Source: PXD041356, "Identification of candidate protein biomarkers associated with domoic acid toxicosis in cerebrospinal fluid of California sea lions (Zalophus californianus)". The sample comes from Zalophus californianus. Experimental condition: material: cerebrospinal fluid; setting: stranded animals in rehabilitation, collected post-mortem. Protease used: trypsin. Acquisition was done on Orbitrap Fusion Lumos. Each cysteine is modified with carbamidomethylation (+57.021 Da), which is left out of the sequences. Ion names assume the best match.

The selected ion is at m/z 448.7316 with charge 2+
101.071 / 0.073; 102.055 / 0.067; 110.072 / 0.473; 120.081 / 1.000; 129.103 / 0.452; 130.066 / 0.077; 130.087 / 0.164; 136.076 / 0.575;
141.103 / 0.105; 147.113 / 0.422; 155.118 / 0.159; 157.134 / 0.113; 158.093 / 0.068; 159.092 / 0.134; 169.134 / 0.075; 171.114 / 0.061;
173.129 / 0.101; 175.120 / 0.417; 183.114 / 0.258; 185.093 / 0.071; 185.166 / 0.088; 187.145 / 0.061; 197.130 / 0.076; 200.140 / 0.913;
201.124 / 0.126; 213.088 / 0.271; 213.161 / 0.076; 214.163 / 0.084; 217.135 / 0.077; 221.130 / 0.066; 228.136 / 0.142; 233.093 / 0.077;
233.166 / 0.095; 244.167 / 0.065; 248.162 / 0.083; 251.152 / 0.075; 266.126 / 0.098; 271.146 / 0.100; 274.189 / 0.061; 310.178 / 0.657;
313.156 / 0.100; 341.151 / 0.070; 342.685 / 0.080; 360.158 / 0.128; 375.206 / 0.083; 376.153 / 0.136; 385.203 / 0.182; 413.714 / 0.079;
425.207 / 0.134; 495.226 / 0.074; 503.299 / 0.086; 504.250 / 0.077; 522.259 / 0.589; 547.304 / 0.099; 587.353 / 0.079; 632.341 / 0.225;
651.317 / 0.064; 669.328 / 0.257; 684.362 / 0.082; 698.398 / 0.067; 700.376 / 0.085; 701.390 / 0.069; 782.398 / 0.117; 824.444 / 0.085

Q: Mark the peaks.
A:
ion	m/z
y1 +K	147.11
y2 +Y	310.18
y3 +D	425.21
y4 +P	522.26
y5 +F	669.33
b2 +NL	228.14
b3 +F	375.21
y1-H2O	129.10
y1-NH3	130.09
y4-H2O	504.25
y5-H2O	651.32
a2	200.14
internal-PD-CO	185.09
internal-PD	213.09
internal-FPD	360.16
internal-PDY	376.15
imm F	120.08
imm Y	136.08

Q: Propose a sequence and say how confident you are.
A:
1) NLFPDYK, very high, 99%

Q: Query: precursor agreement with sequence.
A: The calculated m/z equals 448.7293; accordingly, the error equals +5.2 ppm.

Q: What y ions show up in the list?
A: y1, y2, y3, y4 and y5.

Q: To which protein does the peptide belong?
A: Guanine deaminase (GDA, A0A6J2EP59), residues 253 to 259.